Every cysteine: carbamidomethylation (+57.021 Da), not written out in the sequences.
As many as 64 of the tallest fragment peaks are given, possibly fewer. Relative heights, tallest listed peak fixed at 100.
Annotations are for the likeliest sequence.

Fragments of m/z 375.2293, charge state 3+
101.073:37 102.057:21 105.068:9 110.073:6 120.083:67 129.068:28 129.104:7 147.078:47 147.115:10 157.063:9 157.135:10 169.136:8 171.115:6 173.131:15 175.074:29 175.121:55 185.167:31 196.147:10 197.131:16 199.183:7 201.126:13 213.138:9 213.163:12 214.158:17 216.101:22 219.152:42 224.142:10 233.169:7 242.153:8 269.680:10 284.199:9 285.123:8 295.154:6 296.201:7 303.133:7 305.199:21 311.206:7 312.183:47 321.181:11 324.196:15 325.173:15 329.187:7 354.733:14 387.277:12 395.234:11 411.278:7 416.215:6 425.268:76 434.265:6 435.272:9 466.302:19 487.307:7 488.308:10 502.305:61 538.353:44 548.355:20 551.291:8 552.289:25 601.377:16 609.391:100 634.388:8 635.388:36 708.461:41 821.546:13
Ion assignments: {"immonium Q": 101.07, "immonium H": 110.07, "a2": 147.08, "b2-18": 157.06, "int(VA)": 171.12, "b2": 175.07, "y1": 175.12, "int(LV-28)": 185.17, "y3(2+)": 213.14, "int(LV)": 213.16, "int(QL-28)": 214.16, "int(SQ)": 216.10, "int(QL)": 242.15, "y4(2+)": 269.68, "int(LVA)": 284.20, "b3-18": 285.12, "y2-17": 295.15, "b3": 303.13, "y5(2+)": 305.20, "y2": 312.18, "int(SQL)": 329.19, "y6(2+)": 354.73, "y7(2+)": 411.28, "b4": 416.22, "y3": 425.27, "y4": 538.35, "y5": 609.39, "y6": 708.46, "y7": 821.55}
Best match: SSQLVAIIHR
Confidence in the match: high, 99%
Other contenders: none
Molecular formula: C49H86N16O14 | Calculated monoisotopic mass: 1122.6509 Da | Error: +13.4 ppm | Matched intensity: 55% | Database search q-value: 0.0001 | Measured neutral mass: 1122.666 Da

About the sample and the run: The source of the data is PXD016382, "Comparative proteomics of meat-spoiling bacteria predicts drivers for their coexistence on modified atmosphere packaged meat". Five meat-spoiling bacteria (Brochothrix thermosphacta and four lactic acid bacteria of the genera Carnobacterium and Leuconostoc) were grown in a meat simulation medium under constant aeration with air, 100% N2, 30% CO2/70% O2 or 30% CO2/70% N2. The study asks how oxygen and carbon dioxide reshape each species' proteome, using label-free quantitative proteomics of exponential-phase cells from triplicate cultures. Sample details: material: bacterial cells; medium: meat simulation medium; time: exponential growth phase. Proteins were subjected to digestion with trypsin. The instrument in this experiment was Q Exactive HF-X; ions were fragmented by HCD.